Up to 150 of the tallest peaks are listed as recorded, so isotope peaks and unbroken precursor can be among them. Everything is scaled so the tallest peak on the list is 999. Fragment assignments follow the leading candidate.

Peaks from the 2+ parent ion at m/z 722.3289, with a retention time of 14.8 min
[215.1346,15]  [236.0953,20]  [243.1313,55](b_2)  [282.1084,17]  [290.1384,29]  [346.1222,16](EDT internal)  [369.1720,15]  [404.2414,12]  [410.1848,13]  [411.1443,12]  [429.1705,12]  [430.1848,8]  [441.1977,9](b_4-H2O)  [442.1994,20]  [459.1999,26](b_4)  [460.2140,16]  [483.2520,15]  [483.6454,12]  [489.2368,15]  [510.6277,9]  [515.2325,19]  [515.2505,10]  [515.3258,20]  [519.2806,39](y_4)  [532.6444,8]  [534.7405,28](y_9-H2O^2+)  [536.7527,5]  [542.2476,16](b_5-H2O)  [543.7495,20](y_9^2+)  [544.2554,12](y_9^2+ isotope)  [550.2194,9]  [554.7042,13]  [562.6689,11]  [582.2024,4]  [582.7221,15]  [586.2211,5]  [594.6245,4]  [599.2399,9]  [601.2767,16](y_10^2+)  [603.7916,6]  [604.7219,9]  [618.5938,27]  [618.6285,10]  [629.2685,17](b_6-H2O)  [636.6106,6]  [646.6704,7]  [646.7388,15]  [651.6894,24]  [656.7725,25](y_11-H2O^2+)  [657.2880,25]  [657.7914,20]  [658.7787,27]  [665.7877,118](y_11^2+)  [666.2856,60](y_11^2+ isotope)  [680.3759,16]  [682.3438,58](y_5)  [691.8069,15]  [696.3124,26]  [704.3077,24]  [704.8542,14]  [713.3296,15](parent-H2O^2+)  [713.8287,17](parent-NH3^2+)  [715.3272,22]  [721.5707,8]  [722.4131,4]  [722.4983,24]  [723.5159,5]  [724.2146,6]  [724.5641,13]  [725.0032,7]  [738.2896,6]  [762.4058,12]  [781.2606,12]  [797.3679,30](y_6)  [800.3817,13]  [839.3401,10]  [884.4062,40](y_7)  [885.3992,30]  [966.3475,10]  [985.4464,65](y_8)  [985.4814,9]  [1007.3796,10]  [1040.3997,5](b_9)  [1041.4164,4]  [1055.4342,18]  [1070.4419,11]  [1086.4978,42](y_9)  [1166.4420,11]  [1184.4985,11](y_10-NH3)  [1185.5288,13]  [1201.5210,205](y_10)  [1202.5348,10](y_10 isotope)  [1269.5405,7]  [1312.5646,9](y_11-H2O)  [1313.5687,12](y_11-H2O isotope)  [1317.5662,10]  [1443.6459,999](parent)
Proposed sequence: IEDTTSDYDKEK - 99%
Modified residues: none | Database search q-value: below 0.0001 | Protein match: Chaperonin GroEL (groEL, B8H163) | Species: Caulobacter vibrioides | Residues whose order the peaks leave open: K10-K12

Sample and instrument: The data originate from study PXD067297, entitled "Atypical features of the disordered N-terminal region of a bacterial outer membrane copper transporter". The sample was prepared from Caulobacter vibrioides NA1000. Experimental condition: strain: NA1000; medium: PYE. Cleaved with trypsin. Instrument: timsTOF Pro.